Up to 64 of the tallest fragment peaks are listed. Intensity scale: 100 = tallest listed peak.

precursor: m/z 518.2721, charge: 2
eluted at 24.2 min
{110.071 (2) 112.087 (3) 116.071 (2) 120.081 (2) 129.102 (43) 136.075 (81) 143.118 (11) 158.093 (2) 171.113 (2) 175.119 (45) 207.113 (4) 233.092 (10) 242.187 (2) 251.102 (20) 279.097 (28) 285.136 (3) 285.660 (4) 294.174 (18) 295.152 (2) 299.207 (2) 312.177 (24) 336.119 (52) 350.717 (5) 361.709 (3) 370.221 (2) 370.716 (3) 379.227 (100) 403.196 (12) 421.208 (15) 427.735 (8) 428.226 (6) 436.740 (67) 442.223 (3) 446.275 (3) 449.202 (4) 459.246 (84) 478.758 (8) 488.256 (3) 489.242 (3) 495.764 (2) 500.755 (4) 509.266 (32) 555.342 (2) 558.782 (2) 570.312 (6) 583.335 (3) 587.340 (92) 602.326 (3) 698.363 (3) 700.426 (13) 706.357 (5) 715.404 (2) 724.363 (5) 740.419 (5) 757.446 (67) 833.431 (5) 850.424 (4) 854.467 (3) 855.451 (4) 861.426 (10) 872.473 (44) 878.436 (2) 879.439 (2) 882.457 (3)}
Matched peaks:
- y_1, 175.119
- y_2, 312.177
- y_3, 459.246
- y_4, 587.340
- y_4^2, 294.174
- y_5, 700.426
- y_5^2, 350.717
- y_6, 757.446
- y_6^2, 379.227
- y_7, 872.473
- y_7^2, 436.740
- b_2, 279.097
- b_3, 336.119
- b_4, 449.202
- b_6, 724.363
- b_7, 861.426
- y_1-NH3, 158.093
- y_2-NH3, 295.152
- y_3-NH3, 442.223
- y_4-NH3, 570.312
- y_4-NH3^2, 285.660
- y_6-NH3, 740.419
- y_6-NH3^2, 370.716
- y_7-H2O, 854.467
- y_7-NH3, 855.451
- y_7-H2O^2, 427.735
- y_7-NH3^2, 428.226
- b_6-H2O, 706.357
- a_2, 251.102
- a_4, 421.208
- a_7, 833.431
- p-H2O^2, 509.266
- internal GL-CO, 143.118
- internal GL, 171.113
- internal LK, 242.187
- internal FH, 285.136
- internal GLK, 299.207
- internal GLKF, 446.275
- immonium H, 110.071
- immonium R-NH3, 112.087
- immonium F, 120.081
- immonium Y, 136.075
Best hit: YDGLKFHR, probability 0.99
Modifications: none; Elemental formula: C48H70N14O12; Calculated monoisotopic mass: 1034.5298 Da; Cleavages seen: 7 of 7; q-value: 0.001

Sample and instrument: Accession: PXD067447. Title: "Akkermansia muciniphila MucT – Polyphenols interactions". This one is from Akkermansia muciniphila ATCC BAA-835. The sample: strain: MucT (ATCC BAA-835); material: cells; medium: basal medium; treatment: vehicle control; time: 21 h. Digestion protease: trypsin. Setup: Orbitrap Exploris 480, HCD.